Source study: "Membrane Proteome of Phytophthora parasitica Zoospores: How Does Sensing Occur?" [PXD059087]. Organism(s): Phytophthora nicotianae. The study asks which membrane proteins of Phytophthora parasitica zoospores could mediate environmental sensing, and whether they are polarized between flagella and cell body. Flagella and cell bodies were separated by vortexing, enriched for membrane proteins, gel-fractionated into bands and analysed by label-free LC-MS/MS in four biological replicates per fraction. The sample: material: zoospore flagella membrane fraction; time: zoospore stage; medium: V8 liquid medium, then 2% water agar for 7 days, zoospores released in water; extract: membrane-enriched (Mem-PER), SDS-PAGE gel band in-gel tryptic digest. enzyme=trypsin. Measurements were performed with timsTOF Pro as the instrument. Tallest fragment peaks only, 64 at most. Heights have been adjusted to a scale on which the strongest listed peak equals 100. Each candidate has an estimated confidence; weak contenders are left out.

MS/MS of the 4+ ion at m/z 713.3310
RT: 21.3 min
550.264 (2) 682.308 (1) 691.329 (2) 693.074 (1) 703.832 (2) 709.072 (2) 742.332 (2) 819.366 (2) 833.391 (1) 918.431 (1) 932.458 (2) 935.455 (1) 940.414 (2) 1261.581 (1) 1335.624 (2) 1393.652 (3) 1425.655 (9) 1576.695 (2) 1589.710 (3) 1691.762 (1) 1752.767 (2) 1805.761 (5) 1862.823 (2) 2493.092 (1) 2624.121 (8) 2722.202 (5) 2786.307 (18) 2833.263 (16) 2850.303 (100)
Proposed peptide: KVEFEEAHQYAEDNDILHM[Oxidation]ETSAK
Posterior probability: 0.90
PTMs: oxidation on M19
Chemical formula: C122H184N32O45S
Precursor error: +4.7 ppm
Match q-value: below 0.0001
Measured neutral mass: 2849.295 Da
Residues whose order the peaks leave open: V2-A7, H8-Q9, A11-D13, N14-D15, M19-K24
Fragment ions: y6 (682.308), y7 (819.366), y8 (932.458), y14 (1589.710), y15 (1752.767), y23 (2722.202), b7 (833.391), b10 (1261.581), b13 (1576.695), b15 (1805.761), y16-H2O (1862.823), prec-NH3++++ (709.072), prec++ (1425.655), prec (2850.303)